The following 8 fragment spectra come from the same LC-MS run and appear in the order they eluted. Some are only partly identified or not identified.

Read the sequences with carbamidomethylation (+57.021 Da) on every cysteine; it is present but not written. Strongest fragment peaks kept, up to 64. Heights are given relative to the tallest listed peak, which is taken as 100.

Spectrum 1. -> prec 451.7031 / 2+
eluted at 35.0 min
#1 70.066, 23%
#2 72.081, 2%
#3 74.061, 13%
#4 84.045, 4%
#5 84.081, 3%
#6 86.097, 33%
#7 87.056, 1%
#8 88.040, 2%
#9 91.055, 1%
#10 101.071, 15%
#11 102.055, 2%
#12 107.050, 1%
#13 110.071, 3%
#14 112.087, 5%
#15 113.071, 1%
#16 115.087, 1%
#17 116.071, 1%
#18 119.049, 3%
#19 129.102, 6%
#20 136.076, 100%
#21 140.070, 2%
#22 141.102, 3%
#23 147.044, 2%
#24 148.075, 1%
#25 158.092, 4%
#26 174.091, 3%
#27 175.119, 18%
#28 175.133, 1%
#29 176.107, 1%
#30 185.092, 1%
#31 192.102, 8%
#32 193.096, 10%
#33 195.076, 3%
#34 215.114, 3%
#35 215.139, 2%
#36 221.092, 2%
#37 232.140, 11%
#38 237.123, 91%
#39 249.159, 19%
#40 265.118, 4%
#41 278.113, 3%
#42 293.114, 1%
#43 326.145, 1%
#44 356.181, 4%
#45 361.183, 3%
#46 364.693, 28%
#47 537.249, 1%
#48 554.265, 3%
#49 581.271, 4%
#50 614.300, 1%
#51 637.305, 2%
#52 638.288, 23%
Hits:
1) TYGGYQ(deam)GR 0.99
Chemical formula: C39H55N11O14 | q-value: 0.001 | Organism: Homo sapiens | Neutral mass: 901.392 Da | Stretches of unproven order: T1-Y2, G4-Y5
Matched peaks:
74.061 → a1
112.087 → imm R-NH3
136.076 → imm Y
158.092 → y1-NH3
175.119 → y1
193.096 → internal YG-CO
215.114 → y2-NH3
221.092 → internal YG
232.140 → y2
237.123 → a2
265.118 → b2
278.113 → internal YGG
293.114 → internal YQ(deam)
361.183 → y3
581.271 → y5
638.288 → y6

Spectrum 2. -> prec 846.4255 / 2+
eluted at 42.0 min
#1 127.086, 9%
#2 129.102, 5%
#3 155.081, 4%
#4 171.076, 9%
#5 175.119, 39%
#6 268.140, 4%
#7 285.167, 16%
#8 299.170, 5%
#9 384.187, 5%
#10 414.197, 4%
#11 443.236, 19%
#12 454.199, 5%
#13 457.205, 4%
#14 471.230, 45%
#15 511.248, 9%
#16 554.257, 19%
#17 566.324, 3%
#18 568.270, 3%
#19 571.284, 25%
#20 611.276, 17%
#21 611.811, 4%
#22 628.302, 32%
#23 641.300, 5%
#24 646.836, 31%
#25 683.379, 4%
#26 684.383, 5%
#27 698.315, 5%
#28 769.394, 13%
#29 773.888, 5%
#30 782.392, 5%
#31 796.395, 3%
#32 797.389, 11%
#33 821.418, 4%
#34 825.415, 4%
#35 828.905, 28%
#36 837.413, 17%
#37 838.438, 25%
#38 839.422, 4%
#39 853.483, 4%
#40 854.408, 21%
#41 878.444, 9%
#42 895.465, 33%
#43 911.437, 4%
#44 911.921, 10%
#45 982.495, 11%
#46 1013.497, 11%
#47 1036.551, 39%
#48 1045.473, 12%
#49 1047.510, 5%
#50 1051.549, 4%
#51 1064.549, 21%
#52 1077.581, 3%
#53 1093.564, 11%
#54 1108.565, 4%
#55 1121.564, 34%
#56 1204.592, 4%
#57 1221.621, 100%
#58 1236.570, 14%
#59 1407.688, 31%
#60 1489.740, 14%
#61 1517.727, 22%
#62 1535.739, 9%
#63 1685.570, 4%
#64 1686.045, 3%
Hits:
1) GARGEP(ox)GGVGPIGPP(ox)GER 0.75
2) something else 0.25
Neutral mass: 1690.836 Da
Matched peaks:
127.086 → internal GP-CO
155.081 → internal GP
171.076 → internal P(ox)G
175.119 → y1
268.140 → b3-NH3
285.167 → b3
384.187 → internal P(ox)GGVG
443.236 → a5
454.199 → b5-NH3
457.205 → y4-NH3
471.230 → b5
554.257 → y5-NH3
571.284 → y5
611.276 → y6-NH3
628.302 → y6
641.300 → b7
698.315 → b8
769.394 → a9
773.888 → y16-NH3++
782.392 → y16++
797.389 → b9
821.418 → y8-NH3
837.413 → precursor-H2O++
838.438 → y8
854.408 → b10
878.444 → y9-NH3
895.465 → y9
1036.551 → a12
1047.510 → b12-NH3
1051.549 → y11
1064.549 → b12
1108.565 → y12
1121.564 → b13
1204.592 → y13-NH3
1221.621 → y13
1407.688 → y15
1489.740 → a17
1517.727 → b17

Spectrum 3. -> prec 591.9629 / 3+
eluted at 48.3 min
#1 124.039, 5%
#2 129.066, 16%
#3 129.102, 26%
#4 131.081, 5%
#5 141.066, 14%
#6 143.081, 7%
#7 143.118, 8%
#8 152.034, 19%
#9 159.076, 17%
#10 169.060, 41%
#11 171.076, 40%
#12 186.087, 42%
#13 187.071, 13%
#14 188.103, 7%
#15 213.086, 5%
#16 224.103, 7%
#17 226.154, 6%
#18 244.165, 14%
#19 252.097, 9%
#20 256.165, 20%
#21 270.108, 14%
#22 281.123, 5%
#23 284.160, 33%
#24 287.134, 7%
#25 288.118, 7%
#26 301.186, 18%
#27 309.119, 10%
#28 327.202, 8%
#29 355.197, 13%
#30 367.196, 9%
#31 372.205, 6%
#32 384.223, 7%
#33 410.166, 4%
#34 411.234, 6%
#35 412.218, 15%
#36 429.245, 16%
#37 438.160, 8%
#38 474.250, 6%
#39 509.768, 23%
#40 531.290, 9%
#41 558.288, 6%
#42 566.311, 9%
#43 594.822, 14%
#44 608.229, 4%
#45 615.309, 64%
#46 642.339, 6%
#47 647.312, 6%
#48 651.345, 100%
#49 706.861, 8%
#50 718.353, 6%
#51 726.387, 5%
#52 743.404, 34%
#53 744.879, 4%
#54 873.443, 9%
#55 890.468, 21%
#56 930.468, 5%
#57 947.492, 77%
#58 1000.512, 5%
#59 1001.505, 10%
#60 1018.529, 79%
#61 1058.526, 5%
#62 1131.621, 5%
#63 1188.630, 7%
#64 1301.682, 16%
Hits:
1) GQTGEP(ox)GIAGFKGEQGPK 0.90
Chemical formula: C76H120N22O27 | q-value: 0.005 | Organism: Homo sapiens | Neutral mass: 1772.867 Da | Stretches of unproven order: G1-Q2, G4-E5, P17-K18
Matched peaks:
129.066 → internal AG
129.102 → y1-H2O
131.081 → internal TG-CO
141.066 → internal TG-H2O
143.081 → internal P(ox)G-CO
159.076 → internal TG
169.060 → b2-NH3
171.076 → internal P(ox)G
186.087 → b2
187.071 → internal GE
226.154 → y2-H2O
244.165 → y2
270.108 → b3-NH3
284.160 → y3-NH3
287.134 → b3
288.118 → internal TGE
301.186 → y3
355.197 → internal P(ox)GIA
372.205 → y7++
411.234 → y4-H2O
412.218 → y4-NH3
429.245 → y4
474.250 → y9++
509.768 → y10++
558.288 → y5
566.311 → y11++
594.822 → y12++
615.309 → y6
642.339 → y13-H2O++
651.345 → y13++
706.861 → y14-H2O++
743.404 → y7
873.443 → y8-NH3
890.468 → y8
930.468 → y9-NH3
947.492 → y9
1000.512 → y10-H2O
1001.505 → y10-NH3
1018.529 → y10
1131.621 → y11
1188.630 → y12
1301.682 → y13

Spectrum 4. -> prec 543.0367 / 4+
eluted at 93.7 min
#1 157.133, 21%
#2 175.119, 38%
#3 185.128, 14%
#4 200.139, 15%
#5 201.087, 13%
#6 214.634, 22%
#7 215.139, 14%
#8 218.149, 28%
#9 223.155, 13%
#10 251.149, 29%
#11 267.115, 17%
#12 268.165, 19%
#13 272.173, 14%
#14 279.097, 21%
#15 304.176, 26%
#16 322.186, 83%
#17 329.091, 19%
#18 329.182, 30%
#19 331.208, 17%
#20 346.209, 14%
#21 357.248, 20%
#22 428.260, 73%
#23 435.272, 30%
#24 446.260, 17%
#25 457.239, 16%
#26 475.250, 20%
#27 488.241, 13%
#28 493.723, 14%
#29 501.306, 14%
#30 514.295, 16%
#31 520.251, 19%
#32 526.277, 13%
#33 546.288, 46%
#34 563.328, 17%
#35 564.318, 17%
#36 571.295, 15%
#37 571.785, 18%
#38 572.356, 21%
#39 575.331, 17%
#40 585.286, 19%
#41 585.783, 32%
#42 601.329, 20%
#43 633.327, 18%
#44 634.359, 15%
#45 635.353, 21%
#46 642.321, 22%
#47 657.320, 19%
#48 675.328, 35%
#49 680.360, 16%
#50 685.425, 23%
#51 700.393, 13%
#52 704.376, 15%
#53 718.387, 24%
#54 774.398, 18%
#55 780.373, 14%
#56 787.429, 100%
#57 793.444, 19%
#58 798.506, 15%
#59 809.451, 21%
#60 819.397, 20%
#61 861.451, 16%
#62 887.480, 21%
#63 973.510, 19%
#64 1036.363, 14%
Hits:
1) AIHIQAEN(deam)GPHLLVEAEQAK 0.95
Chemical formula: C95H153N27O31 | Organism: Homo sapiens | Neutral mass: 2168.118 Da | Stretches of unproven order: A1-I2, E7-H11, A19-K20
Matched peaks:
157.133 → a2
185.128 → b2
200.139 → y2-H2O
218.149 → y2
304.176 → b3-H2O
322.186 → b3
329.182 → y3-NH3
346.209 → y3
435.272 → b4
457.239 → y4-H2O
475.250 → y4
546.288 → y5
563.328 → b5
585.286 → b11++
634.359 → b6
657.320 → y6-H2O
675.328 → y6
774.398 → y7
887.480 → y8

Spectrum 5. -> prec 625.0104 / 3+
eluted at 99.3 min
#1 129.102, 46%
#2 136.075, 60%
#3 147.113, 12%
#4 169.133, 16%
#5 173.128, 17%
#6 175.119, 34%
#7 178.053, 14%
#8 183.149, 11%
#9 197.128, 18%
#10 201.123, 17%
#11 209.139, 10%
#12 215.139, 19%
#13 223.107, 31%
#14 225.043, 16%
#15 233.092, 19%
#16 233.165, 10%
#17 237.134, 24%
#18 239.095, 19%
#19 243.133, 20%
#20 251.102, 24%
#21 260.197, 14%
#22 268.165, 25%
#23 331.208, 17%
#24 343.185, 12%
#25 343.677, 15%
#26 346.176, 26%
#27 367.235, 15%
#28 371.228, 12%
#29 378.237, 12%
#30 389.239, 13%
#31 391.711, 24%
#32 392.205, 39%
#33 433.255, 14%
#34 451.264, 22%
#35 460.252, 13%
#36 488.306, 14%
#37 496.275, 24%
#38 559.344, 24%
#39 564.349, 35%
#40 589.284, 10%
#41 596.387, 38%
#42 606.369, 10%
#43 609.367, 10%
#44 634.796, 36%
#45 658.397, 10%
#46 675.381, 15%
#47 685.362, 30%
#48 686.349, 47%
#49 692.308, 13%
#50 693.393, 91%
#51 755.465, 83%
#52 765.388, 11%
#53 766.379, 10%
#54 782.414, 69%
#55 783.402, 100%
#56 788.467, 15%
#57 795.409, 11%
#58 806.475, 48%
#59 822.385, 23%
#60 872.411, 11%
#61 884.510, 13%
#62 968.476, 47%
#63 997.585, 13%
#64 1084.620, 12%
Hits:
1) HVTIIELVGQPPQ(deam)EVGR 0.90
2) HVTIIELVGQ(deam)PPQEVGR 0.10
Chemical formula: C83H137N23O26 | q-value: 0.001 | Organism: Homo sapiens | Neutral mass: 1872.009 Da | Stretches of unproven order: H1-V2, T3-I4, G9-Q10, P12-Q13, V15-G16
Matched peaks for the first candidate:
175.119 → y1
209.139 → a2
237.134 → b2
331.208 → y3
343.677 → y6++
392.205 → y7++
433.255 → b4-H2O
451.264 → b4
460.252 → y4
564.349 → b5
675.381 → b6-H2O
686.349 → y6
693.393 → b6
765.388 → y7-H2O
766.379 → y7-NH3
783.402 → y7
788.467 → b7-H2O
806.475 → b7
968.476 → y9

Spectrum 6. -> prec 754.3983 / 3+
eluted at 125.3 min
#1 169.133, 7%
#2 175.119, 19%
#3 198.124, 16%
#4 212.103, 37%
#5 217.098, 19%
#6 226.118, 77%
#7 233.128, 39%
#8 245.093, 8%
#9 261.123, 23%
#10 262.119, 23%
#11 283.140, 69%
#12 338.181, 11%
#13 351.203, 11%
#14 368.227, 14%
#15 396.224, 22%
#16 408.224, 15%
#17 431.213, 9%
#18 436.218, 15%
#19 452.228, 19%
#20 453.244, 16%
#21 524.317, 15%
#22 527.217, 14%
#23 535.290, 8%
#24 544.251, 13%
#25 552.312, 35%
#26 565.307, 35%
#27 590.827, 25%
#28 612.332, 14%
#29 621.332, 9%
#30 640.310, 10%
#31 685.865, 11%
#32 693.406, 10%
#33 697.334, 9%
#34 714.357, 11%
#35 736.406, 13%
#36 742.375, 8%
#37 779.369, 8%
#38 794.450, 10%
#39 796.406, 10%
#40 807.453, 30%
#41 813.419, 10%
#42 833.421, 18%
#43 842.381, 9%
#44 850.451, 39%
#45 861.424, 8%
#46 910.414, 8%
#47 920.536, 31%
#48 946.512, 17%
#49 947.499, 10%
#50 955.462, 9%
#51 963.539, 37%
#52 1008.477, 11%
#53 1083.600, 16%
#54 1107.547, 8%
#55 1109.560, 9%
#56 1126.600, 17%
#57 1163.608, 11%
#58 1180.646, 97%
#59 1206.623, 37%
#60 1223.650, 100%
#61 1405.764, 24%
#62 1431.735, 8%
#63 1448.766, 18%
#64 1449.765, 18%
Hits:
1) FNPNAIGVPQPYLNK(carb)LNYR 0.90
Chemical formula: C104H157N29O28 | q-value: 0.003 | Organism: Homo sapiens | Neutral mass: 2260.173 Da | Stretches of unproven order: F1-N2, P3-A5, I6-G7, P9-Q10
Matched peaks:
175.119 → y1
245.093 → b2-NH3
262.119 → b2
283.140 → internal PNA
338.181 → y2
396.224 → internal PNAI
452.228 → y3
453.244 → internal PNAIG
544.251 → b5
552.312 → internal PNAIGV
565.307 → y4
612.332 → y9++
640.310 → b6-NH3
697.334 → b7-NH3
714.357 → b7
736.406 → y5
796.406 → b8-NH3
813.419 → b8
833.421 → y6-NH3
850.451 → y6
946.512 → y7-NH3
963.539 → y7
1126.600 → y8
1206.623 → y9-NH3
1223.650 → y9
1431.735 → y11-NH3
1448.766 → y11
1449.765 → y11 iso1

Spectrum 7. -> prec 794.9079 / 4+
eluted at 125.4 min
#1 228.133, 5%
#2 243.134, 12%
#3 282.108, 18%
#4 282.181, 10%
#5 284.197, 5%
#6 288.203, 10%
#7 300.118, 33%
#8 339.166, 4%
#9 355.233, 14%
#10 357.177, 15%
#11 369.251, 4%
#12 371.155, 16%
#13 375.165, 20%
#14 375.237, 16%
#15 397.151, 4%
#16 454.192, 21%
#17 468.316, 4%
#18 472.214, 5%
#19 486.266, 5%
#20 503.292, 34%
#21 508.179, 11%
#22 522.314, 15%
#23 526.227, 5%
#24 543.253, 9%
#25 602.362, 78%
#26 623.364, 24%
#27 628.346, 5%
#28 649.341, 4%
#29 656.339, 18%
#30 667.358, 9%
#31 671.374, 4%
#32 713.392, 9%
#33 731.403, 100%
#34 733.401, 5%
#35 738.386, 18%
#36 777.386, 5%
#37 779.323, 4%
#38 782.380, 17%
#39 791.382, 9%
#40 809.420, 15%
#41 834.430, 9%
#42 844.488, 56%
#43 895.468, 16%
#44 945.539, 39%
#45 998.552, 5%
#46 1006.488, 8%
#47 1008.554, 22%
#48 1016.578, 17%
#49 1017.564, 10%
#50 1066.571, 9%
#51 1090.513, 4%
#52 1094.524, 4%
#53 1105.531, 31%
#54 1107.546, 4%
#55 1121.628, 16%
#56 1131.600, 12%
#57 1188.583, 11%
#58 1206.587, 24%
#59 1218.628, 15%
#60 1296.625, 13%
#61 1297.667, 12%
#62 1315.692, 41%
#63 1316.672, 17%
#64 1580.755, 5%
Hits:
1) VN(deam)SAYQDKVSLPNYPAIPSDATLEVQSLR 0.75
2) VNSAYQ(deam)DKVSLPNYPAIPSDATLEVQSLR 0.20
Organism: Homo sapiens | Neutral mass: 3175.602 Da
Matched peaks for the first candidate:
228.133 → internal VQ
243.134 → internal LE
282.108 → internal PSD-H2O
282.181 → internal PAI
288.203 → y2
300.118 → internal PSD
339.166 → internal EVQ-H2O
357.177 → internal EVQ
371.155 → internal PSDA
375.165 → internal PNY
375.237 → y3
486.266 → y4-NH3
503.292 → y4
543.253 → internal PNYPA
602.362 → y5
649.341 → y12-H2O++
656.339 → internal PNYPAI
713.392 → y6-H2O
731.403 → y6
779.323 → b7
782.380 → b14-NH3++
844.488 → y7
945.539 → y8
998.552 → y9-H2O
1006.488 → b9
1016.578 → y9
1107.546 → b21-H2O++
1131.600 → y10
1188.583 → b11-H2O
1206.587 → b11
1218.628 → y11
1297.667 → y12-H2O
1315.692 → y12
1580.755 → b14

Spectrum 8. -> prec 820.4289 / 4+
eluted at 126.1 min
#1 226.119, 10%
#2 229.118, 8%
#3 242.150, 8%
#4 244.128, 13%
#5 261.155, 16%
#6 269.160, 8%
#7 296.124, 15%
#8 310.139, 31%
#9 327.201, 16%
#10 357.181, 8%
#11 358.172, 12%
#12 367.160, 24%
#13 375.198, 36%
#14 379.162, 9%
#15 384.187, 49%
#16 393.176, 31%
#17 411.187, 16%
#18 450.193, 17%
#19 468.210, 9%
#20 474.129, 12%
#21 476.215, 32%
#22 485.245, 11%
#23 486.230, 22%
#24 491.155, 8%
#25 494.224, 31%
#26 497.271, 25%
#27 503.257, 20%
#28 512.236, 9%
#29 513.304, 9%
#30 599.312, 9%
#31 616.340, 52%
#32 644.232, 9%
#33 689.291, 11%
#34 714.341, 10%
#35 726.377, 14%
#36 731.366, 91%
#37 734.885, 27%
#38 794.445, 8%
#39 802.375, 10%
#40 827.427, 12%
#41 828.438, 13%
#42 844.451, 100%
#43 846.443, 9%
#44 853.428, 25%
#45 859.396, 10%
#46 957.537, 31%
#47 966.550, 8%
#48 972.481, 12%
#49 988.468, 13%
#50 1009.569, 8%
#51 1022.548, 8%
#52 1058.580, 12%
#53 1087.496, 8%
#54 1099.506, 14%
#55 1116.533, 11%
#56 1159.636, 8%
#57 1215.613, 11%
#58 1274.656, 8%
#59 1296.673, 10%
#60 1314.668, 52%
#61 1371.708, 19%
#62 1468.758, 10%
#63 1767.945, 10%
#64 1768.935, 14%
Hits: no confident match
Neutral mass: 3277.686 Da

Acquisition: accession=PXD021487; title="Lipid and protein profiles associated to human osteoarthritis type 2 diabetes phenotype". Sample from Homo sapiens. Sample conditions: material: cartilage tissue; clinical group: osteoarthritis; extract: tryptic peptide digest. The proteins underwent trypsin digestion. The spectra come from Q Exactive, and fragmentation was by HCD.